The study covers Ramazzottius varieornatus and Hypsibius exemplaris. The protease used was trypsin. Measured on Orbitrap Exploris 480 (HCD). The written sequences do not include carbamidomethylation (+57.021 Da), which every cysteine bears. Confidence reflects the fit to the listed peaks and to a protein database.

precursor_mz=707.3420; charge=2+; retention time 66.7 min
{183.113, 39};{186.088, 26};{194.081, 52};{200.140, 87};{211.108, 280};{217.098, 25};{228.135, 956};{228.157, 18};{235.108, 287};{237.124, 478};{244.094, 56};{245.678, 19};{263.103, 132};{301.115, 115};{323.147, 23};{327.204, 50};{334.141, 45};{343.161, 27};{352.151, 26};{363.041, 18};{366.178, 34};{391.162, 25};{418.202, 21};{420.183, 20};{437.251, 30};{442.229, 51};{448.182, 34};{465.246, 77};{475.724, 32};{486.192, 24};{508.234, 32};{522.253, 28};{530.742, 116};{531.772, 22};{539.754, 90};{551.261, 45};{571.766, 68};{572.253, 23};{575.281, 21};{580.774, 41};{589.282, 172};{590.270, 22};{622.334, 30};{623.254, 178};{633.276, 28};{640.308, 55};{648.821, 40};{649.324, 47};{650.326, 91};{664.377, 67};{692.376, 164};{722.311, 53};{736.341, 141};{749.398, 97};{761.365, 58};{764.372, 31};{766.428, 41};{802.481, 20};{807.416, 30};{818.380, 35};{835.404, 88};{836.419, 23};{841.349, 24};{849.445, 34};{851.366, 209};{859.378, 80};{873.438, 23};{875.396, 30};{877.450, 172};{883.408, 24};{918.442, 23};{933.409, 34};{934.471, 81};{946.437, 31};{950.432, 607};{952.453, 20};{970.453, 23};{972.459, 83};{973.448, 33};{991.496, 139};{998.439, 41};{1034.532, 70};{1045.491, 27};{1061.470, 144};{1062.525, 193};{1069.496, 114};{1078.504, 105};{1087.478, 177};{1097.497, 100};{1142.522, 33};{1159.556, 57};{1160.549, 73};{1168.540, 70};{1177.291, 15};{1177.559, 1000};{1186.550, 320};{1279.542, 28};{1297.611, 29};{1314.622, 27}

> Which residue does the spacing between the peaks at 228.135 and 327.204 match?
The distance between the peaks is 99.069, which fits the residue mass of valine (V), 99.068.

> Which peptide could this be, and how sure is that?
- VQVDLHGQGGADFA [very strong]

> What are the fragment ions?
186.088 is int GQ, 200.140 is a(2), 211.108 is b(2)-NH3, 228.135 is b(2), 235.108 is int DF-CO, 237.124 is y(2), 244.094 is int GAD, 263.103 is int DF, 301.115 is int GGAD, 323.147 is int HGQ, 327.204 is b(3), 334.141 is y(3)-H2O, 343.161 is int QVD, 352.151 is y(3), 366.178 is int DLH, 391.162 is int GADF, 442.229 is b(4), 465.246 is int VDLH, 531.772 is b(11)^2+, 580.774 is b(12)-NH3^2+, 589.282 is b(12)^2+, 664.377 is a(6), 692.376 is b(6), 722.311 is y(8), 749.398 is b(7), 841.349 is y(9)-H2O, 859.378 is y(9), 877.450 is b(8), 934.471 is b(9), 972.459 is y(10), 991.496 is b(10), 1034.532 is a(11), 1045.491 is b(11)-NH3, 1062.525 is b(11), 1087.478 is y(11), 1159.556 is b(12)-H2O, 1160.549 is b(12)-NH3, 1168.540 is y(12)-H2O, 1177.559 is b(12), 1186.550 is y(12), 1314.622 is y(13)